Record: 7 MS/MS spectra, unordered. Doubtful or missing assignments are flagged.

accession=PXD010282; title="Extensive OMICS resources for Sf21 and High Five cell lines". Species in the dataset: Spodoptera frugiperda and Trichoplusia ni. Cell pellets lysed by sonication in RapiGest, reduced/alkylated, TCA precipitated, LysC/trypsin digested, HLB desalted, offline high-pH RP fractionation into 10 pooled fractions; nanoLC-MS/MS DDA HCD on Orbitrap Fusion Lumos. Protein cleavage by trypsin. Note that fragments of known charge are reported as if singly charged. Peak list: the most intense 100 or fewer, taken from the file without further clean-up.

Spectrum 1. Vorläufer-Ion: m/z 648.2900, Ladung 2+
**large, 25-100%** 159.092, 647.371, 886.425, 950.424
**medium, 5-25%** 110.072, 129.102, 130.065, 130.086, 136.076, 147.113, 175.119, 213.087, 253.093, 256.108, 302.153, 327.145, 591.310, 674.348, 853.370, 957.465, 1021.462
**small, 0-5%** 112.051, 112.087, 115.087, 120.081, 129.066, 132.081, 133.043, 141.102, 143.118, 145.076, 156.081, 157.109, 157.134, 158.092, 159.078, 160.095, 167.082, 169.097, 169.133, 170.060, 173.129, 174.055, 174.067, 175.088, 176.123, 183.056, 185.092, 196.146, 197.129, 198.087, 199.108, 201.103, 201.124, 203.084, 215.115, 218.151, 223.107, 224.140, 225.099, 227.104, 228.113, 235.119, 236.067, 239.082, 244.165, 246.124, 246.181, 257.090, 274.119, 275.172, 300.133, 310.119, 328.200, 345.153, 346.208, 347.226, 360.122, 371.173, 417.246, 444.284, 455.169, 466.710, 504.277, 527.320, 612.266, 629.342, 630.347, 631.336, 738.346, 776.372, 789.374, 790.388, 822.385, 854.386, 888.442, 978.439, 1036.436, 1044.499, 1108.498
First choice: WSAPDM(+15.99)SSAAGAK with an M+1 precursor
Chance of being right: 99%
Assignments: 129.10 -> y1-H2O, 130.09 -> y1-NH3, 147.11 -> y1, 159.09 -> imm(W), 160.10 -> imm(W) M+1, 201.12 -> y2-NH3, 218.15 -> y2, 246.12 -> a2, 256.11 -> b2-H2O, 274.12 -> b2, 275.17 -> y3, 327.15 -> b3-H2O, 328.20 -> y4-H2O, 345.15 -> b3, 346.21 -> y4, 360.12 -> int. PDM(+15.99), 417.25 -> y5, 466.71 -> y10-H2O(2+), 504.28 -> y6, 591.31 -> y7, 674.35 -> y8-CH4SO, 738.35 -> y8, 789.37 -> y9-CH4SO, 853.37 -> y9, 886.43 -> y10-CH4SO, 950.42 -> y10, 957.47 -> y11-CH4SO, 1021.46 -> y11, 1044.50 -> y12-CH4SO, 1108.50 -> y12

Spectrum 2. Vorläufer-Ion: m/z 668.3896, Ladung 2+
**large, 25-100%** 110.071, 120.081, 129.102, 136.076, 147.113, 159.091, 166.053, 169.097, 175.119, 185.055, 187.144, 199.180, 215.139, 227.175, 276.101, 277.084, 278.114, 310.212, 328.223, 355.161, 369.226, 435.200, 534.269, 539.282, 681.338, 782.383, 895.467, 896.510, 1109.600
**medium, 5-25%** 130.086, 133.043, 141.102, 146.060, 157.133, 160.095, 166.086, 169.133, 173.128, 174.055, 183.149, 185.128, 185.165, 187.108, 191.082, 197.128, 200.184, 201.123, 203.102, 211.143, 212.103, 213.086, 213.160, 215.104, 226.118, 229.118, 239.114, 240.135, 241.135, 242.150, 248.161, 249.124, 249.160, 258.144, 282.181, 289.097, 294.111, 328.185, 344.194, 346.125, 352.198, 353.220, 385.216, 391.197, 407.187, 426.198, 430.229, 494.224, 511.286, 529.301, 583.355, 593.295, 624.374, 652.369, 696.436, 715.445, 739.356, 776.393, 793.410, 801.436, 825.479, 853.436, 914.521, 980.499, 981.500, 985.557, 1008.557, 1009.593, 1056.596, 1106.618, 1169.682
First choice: ILTLLTFVC(+57.02)QK
Chance of being right: 99%
Error: +1.1 ppm
Specificity: one end was not made by the enzyme
Assignments: 120.08 -> imm(F), 129.10 -> y1-H2O, 130.09 -> y1-NH3, 133.04 -> imm(C(cam)), 147.11 -> y1, 199.18 -> a2, 200.18 -> a2 M+1, 227.18 -> b2, 258.14 -> y2-NH3, 310.21 -> b3-H2O, 328.22 -> b3, 435.20 -> y3, 534.27 -> y4, 681.34 -> y5, 782.38 -> y6, 895.47 -> y7, 1008.56 -> y8, 1109.60 -> y9

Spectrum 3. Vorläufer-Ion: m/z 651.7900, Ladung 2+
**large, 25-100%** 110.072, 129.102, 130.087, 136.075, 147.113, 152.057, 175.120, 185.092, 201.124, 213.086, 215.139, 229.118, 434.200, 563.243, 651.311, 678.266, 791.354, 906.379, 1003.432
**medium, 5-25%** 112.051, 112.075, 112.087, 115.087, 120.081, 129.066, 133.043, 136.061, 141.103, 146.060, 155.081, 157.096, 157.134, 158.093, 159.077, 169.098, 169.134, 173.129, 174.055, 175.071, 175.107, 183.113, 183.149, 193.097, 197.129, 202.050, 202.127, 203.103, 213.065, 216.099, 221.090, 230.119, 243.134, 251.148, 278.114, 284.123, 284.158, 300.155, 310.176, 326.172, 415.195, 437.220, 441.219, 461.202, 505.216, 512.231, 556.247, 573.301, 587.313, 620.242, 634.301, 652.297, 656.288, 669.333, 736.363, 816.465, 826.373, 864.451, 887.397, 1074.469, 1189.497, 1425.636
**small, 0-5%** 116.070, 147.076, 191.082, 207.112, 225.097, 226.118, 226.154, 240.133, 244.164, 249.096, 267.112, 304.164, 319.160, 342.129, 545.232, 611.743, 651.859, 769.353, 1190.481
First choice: IDAPDIDEGSDR
Chance of being right: 90%
Error: -6.2 ppm
Assignments: 112.09 -> imm(R-NH3), 158.09 -> y1-NH3, 175.12 -> y1, 201.12 -> a2, 202.13 -> a2 M+1, 229.12 -> b2, 230.12 -> b2 M+1, 284.12 -> int. DAP, 300.16 -> b3, 326.17 -> int. PDI, 434.20 -> y4, 512.23 -> b5, 545.23 -> y5-H2O, 563.24 -> y5, 678.27 -> y6, 791.35 -> y7, 906.38 -> y8, 1003.43 -> y9, 1074.47 -> y10, 1189.50 -> y11

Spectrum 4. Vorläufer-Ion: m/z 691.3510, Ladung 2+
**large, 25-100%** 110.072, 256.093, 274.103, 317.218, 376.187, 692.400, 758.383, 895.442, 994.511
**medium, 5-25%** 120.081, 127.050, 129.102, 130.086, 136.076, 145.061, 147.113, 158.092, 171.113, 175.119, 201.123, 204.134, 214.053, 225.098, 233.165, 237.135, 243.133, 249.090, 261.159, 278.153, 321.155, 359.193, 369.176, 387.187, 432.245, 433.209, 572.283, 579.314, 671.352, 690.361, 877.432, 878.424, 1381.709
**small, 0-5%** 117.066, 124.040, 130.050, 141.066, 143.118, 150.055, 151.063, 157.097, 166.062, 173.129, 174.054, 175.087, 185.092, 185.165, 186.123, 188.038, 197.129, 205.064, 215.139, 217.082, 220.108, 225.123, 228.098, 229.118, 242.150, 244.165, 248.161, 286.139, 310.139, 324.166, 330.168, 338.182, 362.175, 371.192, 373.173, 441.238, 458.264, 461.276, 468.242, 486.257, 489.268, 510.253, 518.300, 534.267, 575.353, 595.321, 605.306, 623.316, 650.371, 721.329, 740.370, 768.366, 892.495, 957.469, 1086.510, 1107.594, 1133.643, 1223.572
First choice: GSELVHSVSFYR with an M+1 precursor
Chance of being right: 99%
Assignments: 110.07 -> imm(H), 117.07 -> a2, 120.08 -> imm(F), 127.05 -> b2-H2O, 136.08 -> imm(Y), 145.06 -> b2, 158.09 -> y1-NH3, 175.12 -> y1, 215.14 -> int. EL-CO, 217.08 -> int. SE, 225.10 -> int. HS, 225.12 -> int. EL-H2O, 237.14 -> int. VH, 243.13 -> int. EL, 256.09 -> b3-H2O, 274.10 -> b3, 321.16 -> y2-NH3, 324.17 -> int. VHS, 330.17 -> int. SEL, 338.18 -> y2, 359.19 -> a4, 369.18 -> b4-H2O, 387.19 -> b4, 458.26 -> a5, 468.24 -> b5-H2O, 486.26 -> b5, 572.28 -> y4, 595.32 -> a6, 605.31 -> b6-H2O, 623.32 -> b6, 671.35 -> y5, 740.37 -> y6-H2O, 758.38 -> y6, 877.43 -> y7-H2O, 895.44 -> y7, 994.51 -> y8, 1107.59 -> y9

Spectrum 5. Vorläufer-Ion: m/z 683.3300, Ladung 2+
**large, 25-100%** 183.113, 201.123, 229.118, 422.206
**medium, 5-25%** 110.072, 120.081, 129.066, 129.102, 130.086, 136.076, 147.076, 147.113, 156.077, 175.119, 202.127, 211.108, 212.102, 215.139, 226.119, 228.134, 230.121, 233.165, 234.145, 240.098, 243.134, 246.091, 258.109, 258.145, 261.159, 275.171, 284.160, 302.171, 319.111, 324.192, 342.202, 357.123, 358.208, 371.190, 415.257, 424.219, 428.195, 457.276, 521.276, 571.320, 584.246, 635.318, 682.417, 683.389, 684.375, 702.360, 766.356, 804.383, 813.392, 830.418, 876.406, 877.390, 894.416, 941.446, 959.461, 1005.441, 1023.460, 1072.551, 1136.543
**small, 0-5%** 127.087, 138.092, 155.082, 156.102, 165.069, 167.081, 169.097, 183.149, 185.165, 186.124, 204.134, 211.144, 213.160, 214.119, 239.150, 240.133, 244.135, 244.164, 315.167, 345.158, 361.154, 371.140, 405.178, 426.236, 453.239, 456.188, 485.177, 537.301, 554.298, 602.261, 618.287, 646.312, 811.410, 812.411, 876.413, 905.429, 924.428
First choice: EVIEQMNVM(+15.99)QK with an M+1 precursor
Chance of being right: 99%
Assignments: 129.10 -> y1-H2O, 130.09 -> y1-NH3, 147.11 -> y1, 185.17 -> int. VI-CO, 186.12 -> int. NV-CO, 201.12 -> a2, 202.13 -> a2 M+1, 211.11 -> b2-H2O, 213.16 -> int. VI, 214.12 -> int. NV, 215.14 -> int. IE-CO, 229.12 -> b2, 230.12 -> b2 M+1, 240.10 -> int. EQ-H2O, 243.13 -> int. IE, 244.14 -> int. IE M+1, 246.09 -> int. MN, 258.11 -> int. EQ, 258.15 -> y2-NH3, 275.17 -> y2, 324.19 -> b3-H2O, 342.20 -> b3, 345.16 -> int. MNV, 358.21 -> y3-CH4SO, 361.15 -> int. NVM(+15.99), 371.19 -> int. IEQ, 405.18 -> y3-NH3, 422.21 -> y3, 453.24 -> b4-H2O, 457.28 -> y4-CH4SO, 521.28 -> y4, 571.32 -> y5-CH4SO, 618.29 -> y5-NH3, 635.32 -> y5, 702.36 -> y6-CH4SO, 766.36 -> y6, 830.42 -> y7-CH4SO, 877.39 -> y7-NH3, 894.42 -> y7, 959.46 -> y8-CH4SO, 1005.44 -> y8-H2O, 1023.46 -> y8, 1072.55 -> y9-CH4SO, 1136.54 -> y9

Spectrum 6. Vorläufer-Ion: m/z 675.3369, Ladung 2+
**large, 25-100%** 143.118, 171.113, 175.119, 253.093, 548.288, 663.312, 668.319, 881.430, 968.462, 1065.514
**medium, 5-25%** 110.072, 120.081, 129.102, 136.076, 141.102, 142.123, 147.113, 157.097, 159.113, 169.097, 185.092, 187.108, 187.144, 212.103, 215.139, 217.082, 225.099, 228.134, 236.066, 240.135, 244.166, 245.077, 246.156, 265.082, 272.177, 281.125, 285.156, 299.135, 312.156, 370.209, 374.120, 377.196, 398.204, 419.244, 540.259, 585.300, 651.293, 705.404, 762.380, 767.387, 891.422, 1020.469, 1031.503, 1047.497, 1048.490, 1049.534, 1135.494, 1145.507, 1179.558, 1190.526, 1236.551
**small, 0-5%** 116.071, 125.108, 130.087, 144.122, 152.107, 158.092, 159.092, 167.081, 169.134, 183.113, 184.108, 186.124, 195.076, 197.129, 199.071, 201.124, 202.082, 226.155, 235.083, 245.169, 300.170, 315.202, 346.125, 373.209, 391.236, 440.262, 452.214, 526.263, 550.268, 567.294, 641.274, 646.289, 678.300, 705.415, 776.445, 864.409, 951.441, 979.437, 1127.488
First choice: GLNPSNVQYMAR
Chance of being right: 99%
Error: +2.6 ppm
From protein: Aspartate aminotransferase (LOC118263189, A0A9R0EFN9)
Organism: Spodoptera frugiperda
Specificity: one end was not made by the enzyme
Assignments: 136.08 -> imm(Y), 143.12 -> a2, 144.12 -> a2 M+1, 157.10 -> int. PS-CO, 158.09 -> y1-NH3, 167.08 -> int. PS-H2O, 171.11 -> b2, 175.12 -> y1, 184.11 -> int. NP-CO, 185.09 -> int. PS, 202.08 -> int. SN, 212.10 -> int. NP, 228.13 -> int. LN, 246.16 -> y2, 281.13 -> int. NPS-H2O, 285.16 -> b3, 299.14 -> int. NPS, 377.20 -> y3, 398.20 -> int. PSNV, 452.21 -> b5-NH3, 526.26 -> int. PSNVQ, 540.26 -> y4, 651.29 -> y5-NH3, 668.32 -> y5, 767.39 -> y6, 864.41 -> y7-NH3, 881.43 -> y7, 951.44 -> y8-NH3, 968.46 -> y8, 1047.50 -> y9-H2O, 1065.51 -> y9, 1179.56 -> y10

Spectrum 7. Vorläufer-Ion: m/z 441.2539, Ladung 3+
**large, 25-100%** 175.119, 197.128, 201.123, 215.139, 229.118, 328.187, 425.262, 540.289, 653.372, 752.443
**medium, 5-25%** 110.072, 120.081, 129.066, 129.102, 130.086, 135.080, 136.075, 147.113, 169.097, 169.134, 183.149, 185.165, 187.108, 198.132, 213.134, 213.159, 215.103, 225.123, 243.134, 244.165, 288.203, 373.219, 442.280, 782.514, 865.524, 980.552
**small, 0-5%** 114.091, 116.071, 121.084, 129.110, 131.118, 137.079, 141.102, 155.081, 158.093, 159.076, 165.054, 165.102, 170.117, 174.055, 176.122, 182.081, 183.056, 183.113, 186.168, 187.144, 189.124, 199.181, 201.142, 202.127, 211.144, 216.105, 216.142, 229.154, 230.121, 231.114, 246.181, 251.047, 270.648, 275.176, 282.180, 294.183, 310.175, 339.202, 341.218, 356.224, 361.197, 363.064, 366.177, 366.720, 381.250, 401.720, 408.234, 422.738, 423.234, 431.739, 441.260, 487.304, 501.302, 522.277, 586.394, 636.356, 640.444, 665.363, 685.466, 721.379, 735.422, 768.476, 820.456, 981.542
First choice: EIVDLVLDHIR
Chance of being right: 75%
Assignments: 110.07 -> imm(H), 158.09 -> y1-NH3, 175.12 -> y1, 176.12 -> y1 M+1, 185.17 -> int. IV-CO, 186.17 -> int. IV-CO M+1, 187.11 -> int. VD-CO, 201.12 -> int. DL-CO, 202.13 -> int. DL-CO M+1, 213.13 -> y3(2+), 213.16 -> int. IV, 215.10 -> int. VD, 215.14 -> a2, 216.11 -> int. VD M+1, 216.14 -> a2 M+1, 225.12 -> b2-H2O, 229.12 -> int. DL, 230.12 -> int. DL M+1, 243.13 -> b2, 270.65 -> y4(2+), 288.20 -> y2, 328.19 -> int. IVD, 366.18 -> int. LDH, 408.23 -> y3-NH3, 425.26 -> y3, 522.28 -> y4-H2O, 540.29 -> y4, 653.37 -> y5, 735.42 -> y6-NH3, 752.44 -> y6, 865.52 -> y7, 980.55 -> y8